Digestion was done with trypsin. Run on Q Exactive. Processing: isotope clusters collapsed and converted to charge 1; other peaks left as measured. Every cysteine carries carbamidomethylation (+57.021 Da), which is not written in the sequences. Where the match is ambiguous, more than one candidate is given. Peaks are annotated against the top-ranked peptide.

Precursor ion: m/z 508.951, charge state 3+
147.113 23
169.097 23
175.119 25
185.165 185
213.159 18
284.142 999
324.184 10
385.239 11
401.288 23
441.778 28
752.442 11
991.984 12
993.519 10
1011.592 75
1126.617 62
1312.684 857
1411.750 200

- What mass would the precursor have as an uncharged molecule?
  1523.831 Da = 3 × (m/z − 1.00728).

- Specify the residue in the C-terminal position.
  Arginine, symbol R.

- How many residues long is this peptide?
  Peptide length = 13 residues.

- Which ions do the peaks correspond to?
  {"y1": 175.119, "a2": 185.165, "b2": 213.159, "y6²⁺": 385.239, "y3": 401.288, "y7²⁺": 441.778, "y6-NH3": 752.442, "y8": 1011.592, "y9": 1126.617, "y11": 1312.684, "y12": 1411.750}

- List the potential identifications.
  LVGEDEIPRDILR, very strong